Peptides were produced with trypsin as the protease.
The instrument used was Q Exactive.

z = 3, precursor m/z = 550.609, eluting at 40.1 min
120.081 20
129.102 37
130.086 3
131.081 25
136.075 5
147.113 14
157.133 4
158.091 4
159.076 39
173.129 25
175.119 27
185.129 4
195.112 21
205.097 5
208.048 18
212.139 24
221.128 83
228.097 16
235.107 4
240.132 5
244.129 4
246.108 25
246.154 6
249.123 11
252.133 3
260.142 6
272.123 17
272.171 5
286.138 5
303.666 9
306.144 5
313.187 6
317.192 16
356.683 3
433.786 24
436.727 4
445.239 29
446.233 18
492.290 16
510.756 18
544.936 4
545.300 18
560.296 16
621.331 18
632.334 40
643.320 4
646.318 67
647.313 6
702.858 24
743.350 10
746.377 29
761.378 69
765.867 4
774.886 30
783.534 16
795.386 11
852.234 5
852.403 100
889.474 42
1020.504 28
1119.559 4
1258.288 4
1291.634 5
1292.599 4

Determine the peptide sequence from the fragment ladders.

For the precursor at m/z 550.609 in charge state 3+, the neutral mass is 1648.805 Da.

From the C-terminus, the y series, with water plus one proton (19.018) as its origin:
y1 175.119: +156.101 = R
y2 246.154: +71.035 = A
y3 317.192: +71.038 = A
y4 446.233: +129.041 = E
y5 545.300: +99.067 = V
y6 632.334: +87.034 = S
y7 761.378: +129.044 = E
y8 889.474: +128.096 = K
y9 1020.504: +131.030 = M
y ion 1291.634: +271.130 = a gap that could be D + R
Going from the last y ion to the whole peptide (MH+): 358.18 = residues left unassigned

Starting from a proton (1.007), the b series reads from the N-terminus:
b2 159.076: +158.069 = a gap that could be A + S, or G + T
b3 246.108: +87.032 = S

Given the precursor mass, the b ion at 246.108 and the y ion at 1291.634 break bonds that are 113.08 apart: L/I

These singly charged ions give only part of the sequence: (158.069 Da)SL(271.130 Da)MKESVEAAR. Mass does not tell L from I, so L stands for either.

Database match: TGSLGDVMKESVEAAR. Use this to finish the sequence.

The gap of 158.069 is TG, calculated 158.069.
The gap of 271.130 is GDV, calculated 271.117.
Peptide mass: 1648.809 Da (calculated).

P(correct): 0.99
Ions assigned:
131.081 → a2
158.091 → y1-NH3
159.076 → b2
175.119 → y1
228.097 → b3-H2O
246.108 → b3
246.154 → y2
260.142 → internal-MK
272.123 → internal-GDV
286.138 → internal-LGD
317.192 → y3
436.727 → y8-NH3^2
445.239 → y8^2
446.233 → y4
510.756 → y9^2
544.936 → parent-NH3^3
545.300 → y5
560.296 → y10^2
632.334 → y6
646.318 → y12^2
702.858 → y13^2
746.377 → y14^2
761.378 → y7
774.886 → y15^2
889.474 → y8
1020.504 → y9
1291.634 → y12